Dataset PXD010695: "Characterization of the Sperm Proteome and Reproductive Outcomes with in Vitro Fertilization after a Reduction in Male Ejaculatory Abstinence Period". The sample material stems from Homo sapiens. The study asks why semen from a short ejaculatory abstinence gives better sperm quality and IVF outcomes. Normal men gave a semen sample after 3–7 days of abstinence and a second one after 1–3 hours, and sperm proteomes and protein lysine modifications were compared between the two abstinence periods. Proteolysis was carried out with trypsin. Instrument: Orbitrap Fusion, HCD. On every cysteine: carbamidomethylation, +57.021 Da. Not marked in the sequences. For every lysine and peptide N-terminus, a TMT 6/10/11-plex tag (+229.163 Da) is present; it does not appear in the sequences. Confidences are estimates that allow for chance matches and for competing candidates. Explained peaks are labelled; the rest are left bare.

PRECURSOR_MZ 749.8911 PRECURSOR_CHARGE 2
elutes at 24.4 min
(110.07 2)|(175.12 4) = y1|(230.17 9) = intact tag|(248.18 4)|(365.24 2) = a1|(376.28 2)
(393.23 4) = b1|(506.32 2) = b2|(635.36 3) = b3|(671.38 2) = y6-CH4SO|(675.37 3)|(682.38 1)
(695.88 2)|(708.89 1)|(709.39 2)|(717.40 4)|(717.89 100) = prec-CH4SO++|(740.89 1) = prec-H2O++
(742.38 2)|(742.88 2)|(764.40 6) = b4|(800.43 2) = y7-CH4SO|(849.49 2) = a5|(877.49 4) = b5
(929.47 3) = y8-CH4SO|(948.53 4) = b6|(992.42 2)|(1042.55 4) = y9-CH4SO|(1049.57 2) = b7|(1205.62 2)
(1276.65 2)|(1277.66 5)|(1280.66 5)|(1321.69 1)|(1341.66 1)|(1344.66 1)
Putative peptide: YLEEIATQM(ox)R (prob. 99%)
Intensity explained: 78%
Bond coverage: 8 of 9
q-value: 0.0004
From protein: ATP-dependent 6-phosphofructokinase, platelet type (PFKP, Q01813)
Species: Homo sapiens
Neutral mass: 1497.768 Da